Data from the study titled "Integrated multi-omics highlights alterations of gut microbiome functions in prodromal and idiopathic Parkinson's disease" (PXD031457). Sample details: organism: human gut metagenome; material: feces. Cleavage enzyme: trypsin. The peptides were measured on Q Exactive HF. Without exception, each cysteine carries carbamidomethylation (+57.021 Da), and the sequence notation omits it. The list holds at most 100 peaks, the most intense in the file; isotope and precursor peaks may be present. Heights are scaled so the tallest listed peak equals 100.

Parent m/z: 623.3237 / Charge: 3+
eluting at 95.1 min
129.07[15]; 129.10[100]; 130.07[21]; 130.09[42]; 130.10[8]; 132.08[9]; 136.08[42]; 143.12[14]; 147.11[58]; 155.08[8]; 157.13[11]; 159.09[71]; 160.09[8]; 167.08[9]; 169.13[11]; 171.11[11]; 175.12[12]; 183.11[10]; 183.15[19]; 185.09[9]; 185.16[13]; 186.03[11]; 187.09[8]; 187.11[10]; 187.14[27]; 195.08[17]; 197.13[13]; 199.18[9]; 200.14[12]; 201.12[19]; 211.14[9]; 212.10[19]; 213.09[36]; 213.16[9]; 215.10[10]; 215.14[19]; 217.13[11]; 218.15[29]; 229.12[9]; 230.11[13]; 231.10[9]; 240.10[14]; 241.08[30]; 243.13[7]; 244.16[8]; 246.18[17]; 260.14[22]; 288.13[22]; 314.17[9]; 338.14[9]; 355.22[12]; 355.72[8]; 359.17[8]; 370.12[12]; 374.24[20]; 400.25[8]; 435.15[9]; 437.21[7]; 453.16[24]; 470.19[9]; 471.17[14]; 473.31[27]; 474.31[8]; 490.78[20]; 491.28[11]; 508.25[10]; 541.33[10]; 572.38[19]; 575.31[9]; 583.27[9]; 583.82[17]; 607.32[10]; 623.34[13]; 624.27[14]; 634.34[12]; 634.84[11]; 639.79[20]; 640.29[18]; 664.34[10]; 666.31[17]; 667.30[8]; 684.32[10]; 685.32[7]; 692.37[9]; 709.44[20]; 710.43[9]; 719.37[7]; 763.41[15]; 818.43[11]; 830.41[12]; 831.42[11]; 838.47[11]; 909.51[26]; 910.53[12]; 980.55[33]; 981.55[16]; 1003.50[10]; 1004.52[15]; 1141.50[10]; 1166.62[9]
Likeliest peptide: QEETLTWAAEHVVGVAK
Estimated confidence: 0.99
Mods: none; Chemical formula: C83H130N22O27; Monoisotopic mass: 1866.9476 Da; Cleavages seen: 11 of 16; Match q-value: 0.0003; Order not fixed by the main ion series: Q1-L5, G14-V15
Fragment annotation: 129.10 [y1-H2O] | 130.09 [y1-NH3] | 130.10 [y1-H2O isotope] | 147.11 [y1] | 159.09 [imm(W)] | 160.09 [imm(W) isotope] | 200.14 [y2-H2O] | 201.12 [y2-NH3] | 218.15 [y2] | 230.11 [a2] | 240.10 [b2-H2O] | 241.08 [b2-NH3] | 338.14 [int. AEH] | 355.22 [y7^2+] | 355.72 [y7^2+ isotope] | 359.17 [int. TWA] | 370.12 [b3-NH3] | 374.24 [y4] | 470.19 [b4-H2O] | 471.17 [b4-NH3] | 473.31 [y5] | 474.31 [y5 isotope] | 490.78 [y10^2+] | 491.28 [y10^2+ isotope] | 572.38 [y6] | 575.31 [y11-NH3^2+] | 583.27 [b5-H2O] | 583.82 [y11^2+] | 634.34 [y12^2+] | 634.84 [y12^2+ isotope] | 639.79 [b11-H2O^2+] | 640.29 [b11-H2O^2+ isotope] | 684.32 [b6-H2O] | 709.44 [y7] | 710.43 [y7 isotope] | 838.47 [y8] | 909.51 [y9] | 980.55 [y10] | 981.55 [y10 isotope] | 1141.50 [b10-H2O] | 1166.62 [y11]